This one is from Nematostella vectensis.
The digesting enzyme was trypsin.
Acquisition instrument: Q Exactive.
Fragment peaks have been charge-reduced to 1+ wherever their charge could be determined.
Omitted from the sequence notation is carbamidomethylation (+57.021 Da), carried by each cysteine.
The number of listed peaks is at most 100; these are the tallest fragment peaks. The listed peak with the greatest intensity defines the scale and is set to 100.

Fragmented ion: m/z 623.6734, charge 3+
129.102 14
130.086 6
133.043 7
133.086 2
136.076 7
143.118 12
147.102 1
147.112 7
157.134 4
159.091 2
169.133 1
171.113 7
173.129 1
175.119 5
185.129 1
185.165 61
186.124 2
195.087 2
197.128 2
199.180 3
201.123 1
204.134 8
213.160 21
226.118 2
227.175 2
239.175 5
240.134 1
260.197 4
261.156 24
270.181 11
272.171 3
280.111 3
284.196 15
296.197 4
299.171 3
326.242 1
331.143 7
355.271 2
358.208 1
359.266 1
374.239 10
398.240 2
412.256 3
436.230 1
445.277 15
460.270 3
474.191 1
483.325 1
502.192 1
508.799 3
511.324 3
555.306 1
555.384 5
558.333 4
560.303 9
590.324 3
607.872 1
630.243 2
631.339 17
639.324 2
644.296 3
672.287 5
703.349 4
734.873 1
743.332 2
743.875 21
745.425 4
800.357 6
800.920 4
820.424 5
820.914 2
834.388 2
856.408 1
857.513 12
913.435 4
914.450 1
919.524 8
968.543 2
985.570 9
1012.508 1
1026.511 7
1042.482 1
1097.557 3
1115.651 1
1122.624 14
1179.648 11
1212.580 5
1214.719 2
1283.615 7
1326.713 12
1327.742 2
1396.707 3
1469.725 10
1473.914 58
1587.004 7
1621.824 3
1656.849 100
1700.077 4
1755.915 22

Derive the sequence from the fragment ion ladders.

The precursor is at m/z 623.6734, its charge is 3+, and its neutral mass is 1867.998 Da.

Here is the y series, read from the C-terminus and starting from water plus a proton (19.018):
y1 147.112: +128.094 = K
y2 204.134: +57.022 = G
y3 261.156: +57.022 = G
y4 374.239: +113.083 = L/I
y5 445.277: +71.038 = A
y6 560.303: +115.026 = D
y7 631.339: +71.036 = A
y9 857.513: +226.174 = maybe L/I + L/I
y10 985.570: +128.057 = Q
y11 1122.624: +137.054 = H
y12 1179.648: +57.024 = G
y13 1326.713: +147.065 = F
y? 1656.849: +330.136 = a gap that this step does not resolve
y? 1755.915: +99.066 = V
Delta (MH+ - last y): 113.09 = L/I

Start at 1.007 (a proton) and follow the b series from the N-terminus:
b2 213.160: +212.153 = a gap consistent with L/I + V
b3 270.181: +57.021 = G
b? 1012.508: +742.327 = a gap that this step does not resolve

b 270.181 plus y 1326.713 differs from the neutral mass plus two protons by 273.12 = a gap consistent with C(+57.02) + L/I, or S + W

That gives LVG(273.12 Da)FGHQ(226.174 Da)ADALGGK; these steps do not settle the rest. I and L are not distinguished.

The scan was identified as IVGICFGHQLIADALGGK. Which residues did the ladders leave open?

IC(cam) accounts for the 273.12 gap (calc. 273.115).
LI accounts for the 226.174 gap (calc. 226.168).
Calculated mass 1867.998 Da; observed 1867.998 Da.

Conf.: confident
Annotated peaks: y1-H2O = 129.102, y1-NH3 = 130.086, immonium C(cam) = 133.043, internal-GI-CO = 143.118, y1 = 147.112, internal-IA-CO = 157.134, internal-GI = 171.113, internal-IA = 185.129, a2 = 185.165, y2-H2O = 186.124, internal-GH = 195.087, internal-LI-CO = 199.180, y2 = 204.134, b2 = 213.160, internal-LI = 227.175, y3 = 261.156, b3 = 270.181, internal-ALGG = 299.171, internal-GIC = 331.143, y4 = 374.239, internal-GHQL = 436.230, y5 = 445.277, y6 = 560.303, y12²⁺ = 590.324, y7 = 631.339, y14-H2O²⁺ = 734.873, y14²⁺ = 743.875, y9 = 857.513, y10-NH3 = 968.543, y10 = 985.570, b9 = 1012.508, y11 = 1122.624, y12 = 1179.648, y13 = 1326.713, y14-NH3 = 1469.725, y16 = 1656.849, y17 = 1755.915